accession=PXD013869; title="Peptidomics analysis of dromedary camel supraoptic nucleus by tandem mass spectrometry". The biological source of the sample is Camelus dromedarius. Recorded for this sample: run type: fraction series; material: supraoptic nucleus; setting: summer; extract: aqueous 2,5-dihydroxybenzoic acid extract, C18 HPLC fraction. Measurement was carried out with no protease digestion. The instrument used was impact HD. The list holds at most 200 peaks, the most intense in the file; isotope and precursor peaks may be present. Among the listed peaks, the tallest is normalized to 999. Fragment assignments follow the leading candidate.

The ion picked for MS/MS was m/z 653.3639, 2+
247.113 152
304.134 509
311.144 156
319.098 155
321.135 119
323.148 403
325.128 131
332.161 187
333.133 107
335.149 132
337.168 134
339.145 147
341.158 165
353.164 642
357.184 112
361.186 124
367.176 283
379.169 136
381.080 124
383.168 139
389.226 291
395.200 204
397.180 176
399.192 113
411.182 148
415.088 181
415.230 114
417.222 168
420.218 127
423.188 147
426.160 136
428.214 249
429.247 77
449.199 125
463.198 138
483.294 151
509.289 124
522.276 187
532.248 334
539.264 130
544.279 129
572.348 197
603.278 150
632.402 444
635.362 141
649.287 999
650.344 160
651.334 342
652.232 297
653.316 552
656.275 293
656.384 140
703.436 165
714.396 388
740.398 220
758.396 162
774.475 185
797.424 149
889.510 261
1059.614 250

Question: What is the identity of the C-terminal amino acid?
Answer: That is leucine or isoleucine (L/I).

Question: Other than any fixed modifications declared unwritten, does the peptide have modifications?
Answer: Yes, the peptide has oxidation on M1.

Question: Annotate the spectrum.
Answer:
- 632.402: y6
- 703.436: y7
- 774.475: y8
- 889.510: y9
- 1059.614: y11
- 247.113: b2
- 304.134: b3
- 417.222: b4
- 532.248: b5
- 603.278: b6
- 522.276: b11-H2O²⁺
- 389.226: a4
- 357.184: GLDA internal

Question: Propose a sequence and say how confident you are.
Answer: M[Oxidation]VGLDAAGKTTIL
Estimated probability: 99%

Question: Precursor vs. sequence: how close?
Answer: The error is +9.4 ppm, given a calculated m/z of 653.3578.

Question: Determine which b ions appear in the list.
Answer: b2, b3, b4, b5 and b6.

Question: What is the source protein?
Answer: ADP-ribosylation factor 5 (Cadr_000008308, A0A5N4DYW1), residues 68 to 80; the same sequence is also encoded elsewhere (other genes: 4).

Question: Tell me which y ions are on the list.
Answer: y6, y7, y8, y9 and y11.